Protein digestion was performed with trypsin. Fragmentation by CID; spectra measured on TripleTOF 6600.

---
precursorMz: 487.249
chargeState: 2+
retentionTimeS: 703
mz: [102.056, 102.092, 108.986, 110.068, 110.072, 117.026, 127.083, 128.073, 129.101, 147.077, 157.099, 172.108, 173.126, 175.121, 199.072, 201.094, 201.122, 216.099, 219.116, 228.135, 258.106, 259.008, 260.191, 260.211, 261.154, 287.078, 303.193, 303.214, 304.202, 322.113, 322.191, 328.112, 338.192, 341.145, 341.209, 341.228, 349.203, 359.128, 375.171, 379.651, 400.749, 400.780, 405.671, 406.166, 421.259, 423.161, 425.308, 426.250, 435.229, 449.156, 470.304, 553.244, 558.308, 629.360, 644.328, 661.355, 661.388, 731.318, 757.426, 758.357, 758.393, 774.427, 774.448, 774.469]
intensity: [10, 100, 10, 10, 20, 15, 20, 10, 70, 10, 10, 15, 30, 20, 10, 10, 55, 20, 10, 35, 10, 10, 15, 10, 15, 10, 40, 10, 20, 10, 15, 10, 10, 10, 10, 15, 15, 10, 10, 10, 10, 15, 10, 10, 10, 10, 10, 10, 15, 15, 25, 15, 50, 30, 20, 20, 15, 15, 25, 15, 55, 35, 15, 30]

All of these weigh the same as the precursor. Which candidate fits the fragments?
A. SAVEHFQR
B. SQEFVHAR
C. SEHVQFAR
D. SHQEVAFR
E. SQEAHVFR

The peptide is SQEAHVFR (E). Matched fragment ions of the b and y series: 1 for A, 4 for B, 1 for C, 2 for D and 8 for E.

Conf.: 99%
Annotated peaks: 758.39 (y6), 558.31 (y4), 629.36 (y5), 110.07 (immonium H), 175.12 (y1), 216.10 (b2), 322.19 (y2), 435.23 (y7-NH3^2), 553.24 (b5), 102.06 (immonium E), 199.07 (b2-NH3), 328.11 (b3-NH3), 421.26 (y3)